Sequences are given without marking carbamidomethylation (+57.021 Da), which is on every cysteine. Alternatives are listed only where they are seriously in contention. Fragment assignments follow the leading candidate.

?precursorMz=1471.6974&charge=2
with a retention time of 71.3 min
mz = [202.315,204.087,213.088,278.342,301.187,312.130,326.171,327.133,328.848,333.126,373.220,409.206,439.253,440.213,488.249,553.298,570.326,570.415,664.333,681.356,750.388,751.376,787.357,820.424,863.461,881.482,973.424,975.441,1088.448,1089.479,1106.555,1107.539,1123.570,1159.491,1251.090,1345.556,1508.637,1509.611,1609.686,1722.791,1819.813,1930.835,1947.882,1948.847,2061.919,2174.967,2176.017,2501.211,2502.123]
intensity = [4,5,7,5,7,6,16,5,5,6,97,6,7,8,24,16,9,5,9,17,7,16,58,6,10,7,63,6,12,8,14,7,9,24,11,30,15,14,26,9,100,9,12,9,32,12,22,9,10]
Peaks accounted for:
y3: 373.220
y4: 488.249
y7: 787.357
y9: 973.424
y10: 1088.448
y11: 1159.491
y12: 1345.556
y13: 1508.637
y14: 1609.686
y15: 1722.791
y16: 1819.813
y17: 1947.882
y18: 2061.919
y19: 2174.967
b9: 881.482
b11: 1123.570
y17-NH3: 1930.835
b8-H2O: 750.388
b8-NH3: 751.376
b9-H2O: 863.461
b11-NH3: 1106.555
int(PD): 213.088
int(PDL): 326.171
int(NPD): 327.133
int(PDLL): 439.253
int(INPD): 440.213
int(PDLLN): 553.298
int(PDLLNQ): 681.356
Best candidate: GTGINPDLLNQPITYWADGEPSDDPTR (almost certain, 99%)
Formula: C128H192N34O46
Share of listed intensity explained: 80%
Backbone bonds with an ion: 14 of 26
Observed mass: 2941.380 Da
Stretches of unproven order: G1-L8, G19-E20, P21-D23, P25-R27

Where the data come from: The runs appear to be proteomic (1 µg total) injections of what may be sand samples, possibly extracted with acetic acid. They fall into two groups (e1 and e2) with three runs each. The proteins were cleaved with trypsin. Spectra were acquired by HCD fragmentation.